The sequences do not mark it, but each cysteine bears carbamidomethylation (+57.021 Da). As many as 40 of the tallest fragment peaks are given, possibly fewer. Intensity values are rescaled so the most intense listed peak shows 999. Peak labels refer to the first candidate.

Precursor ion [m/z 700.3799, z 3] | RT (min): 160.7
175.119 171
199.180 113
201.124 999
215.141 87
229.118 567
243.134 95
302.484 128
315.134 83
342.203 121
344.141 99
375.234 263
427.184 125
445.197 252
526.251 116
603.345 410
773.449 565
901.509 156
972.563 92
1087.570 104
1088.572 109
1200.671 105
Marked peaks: 175.119 y1 +R | 375.234 y3 +SI | 603.345 y5 +LD | 773.449 y7 +GL | 901.509 y8 +Q | 1087.570 y10 +DA | 1200.671 y11 +L | 229.118 b2 +DL | 344.141 b3 +D | 445.197 b4 +T | 427.184 b4-H2O | 526.251 b5-H2O | 201.124 a2 | 215.141 int EL-CO | 243.134 int EL | 342.203 int VEL | 1088.572 y10 isotope
Hits:
1. DLDTVELILDAQGLLDSIR, probability 99%
PTMs: none
Calculated mass: 2098.1158 Da
Precursor mass error: +1.0 ppm
Matched intensity: 91%
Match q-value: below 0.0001

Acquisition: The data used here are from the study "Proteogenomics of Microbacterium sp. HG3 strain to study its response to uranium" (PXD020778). The sample was sourced from Microbacterium sp. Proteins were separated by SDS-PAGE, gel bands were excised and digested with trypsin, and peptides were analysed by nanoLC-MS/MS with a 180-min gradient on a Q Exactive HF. The sample: strain: HG3. The protein sample was treated with trypsin for digestion. Instrument = Q Exactive HF.